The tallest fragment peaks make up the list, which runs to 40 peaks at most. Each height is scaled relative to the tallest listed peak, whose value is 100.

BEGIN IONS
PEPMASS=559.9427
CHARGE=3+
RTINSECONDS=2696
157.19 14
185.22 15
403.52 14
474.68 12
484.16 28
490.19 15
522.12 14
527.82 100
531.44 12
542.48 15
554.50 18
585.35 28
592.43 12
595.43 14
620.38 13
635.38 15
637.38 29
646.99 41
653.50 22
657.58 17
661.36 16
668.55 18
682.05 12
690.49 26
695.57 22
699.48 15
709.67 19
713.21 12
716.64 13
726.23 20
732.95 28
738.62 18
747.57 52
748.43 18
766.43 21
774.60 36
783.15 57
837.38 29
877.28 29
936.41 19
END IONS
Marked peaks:
637.38  y7
837.38  y9
936.41  y10
646.99  y13^2
690.49  y14^2
747.57  y15^2
783.15  y16^2
185.22  b2
635.38  b14^2
620.38  y7-17
157.19  a2
766.43  y8 or b16^2
Leading candidate: IANSPMKVAEGGGGMMK, secure, 99%
PTMs: none
Theoretical neutral mass: 1676.8048 Da
Mass error: +0.9 ppm
Backbone bonds with an ion: 8 of 16
Protein match: Paralemmin-1 (PALM, A0A6J0SK35)
Observed mass: 1676.806 Da
Residues whose order the peaks leave open: P5-K7, A9-E10, M15-K17

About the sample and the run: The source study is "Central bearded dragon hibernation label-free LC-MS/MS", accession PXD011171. Biological source: Pogona vitticeps. Proteins were proteolysed with trypsin. Analysis was carried out on Orbitrap Fusion Lumos. MS2 resolution: low (0.5 m/z tolerance).